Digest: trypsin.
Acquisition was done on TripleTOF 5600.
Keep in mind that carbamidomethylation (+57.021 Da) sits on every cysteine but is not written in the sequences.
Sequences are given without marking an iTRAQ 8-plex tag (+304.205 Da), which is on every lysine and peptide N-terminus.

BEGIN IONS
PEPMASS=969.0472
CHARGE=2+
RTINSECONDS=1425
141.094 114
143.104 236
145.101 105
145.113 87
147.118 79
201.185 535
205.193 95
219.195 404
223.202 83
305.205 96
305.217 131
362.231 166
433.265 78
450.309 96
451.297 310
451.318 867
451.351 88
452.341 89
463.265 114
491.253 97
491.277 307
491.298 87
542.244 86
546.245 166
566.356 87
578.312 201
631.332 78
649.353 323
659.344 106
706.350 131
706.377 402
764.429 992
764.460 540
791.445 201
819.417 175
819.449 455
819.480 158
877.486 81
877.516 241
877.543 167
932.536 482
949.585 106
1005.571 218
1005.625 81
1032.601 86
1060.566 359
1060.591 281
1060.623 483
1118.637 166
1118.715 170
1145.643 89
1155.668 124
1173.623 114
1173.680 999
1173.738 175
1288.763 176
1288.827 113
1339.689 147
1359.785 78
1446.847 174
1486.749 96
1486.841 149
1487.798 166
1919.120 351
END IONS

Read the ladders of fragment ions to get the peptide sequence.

From precursor m/z 969.0472 and charge 2+, the neutral mass comes to 1936.080 Da.

y ions in order from the C-terminus, measured from water plus a proton (19.018):
y1 451.318: +432.300 = K(+304.21)
y2 566.356: +115.038 = D
y4 764.460: +198.104 = tentatively P + T, order unknown
y5 877.543: +113.083 = L/I
y ion 1446.847: +569.304 = a gap, not read here
What is left from the last y ion to MH+: 490.24 = a gap, not read here

b series, N-terminal end first, starting from the mass of a proton (1.007):
b1 362.231: +361.224 = G with the terminal +304.21
b2 491.277: +129.046 = E
b3 578.312: +87.035 = S
b4 649.353: +71.041 = A
b5 706.377: +57.024 = G
b6 819.449: +113.072 = L/I
b7 932.536: +113.087 = L/I
b8 1060.591: +128.055 = Q
b9 1173.680: +113.089 = L/I

Partial sequence: GESAGLLQL(198.104 Da)DK. I and L are not distinguished.

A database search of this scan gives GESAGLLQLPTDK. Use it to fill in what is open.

198.104: PT, 198.100 by calculation
Peptide mass: 1936.109 Da (calculated).

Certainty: 0.99
Peak annotations:
305.217: whole tag
362.231: b1+
451.318: y1+
463.265: a2+
491.277: b2+
566.356: y2+
578.312: b3+
631.332: b4-H2O+
649.353: b4+
706.377: b5+
764.460: y4+
819.449: b6+
877.543: y5+
932.536: b7+
1005.571: y6+
1032.601: a8+
1060.591: b8+
1118.637: y7+
1155.668: b9-H2O+
1173.680: b9+
1288.763: y9+
1359.785: y10+
1446.847: y11+
1486.841: b12+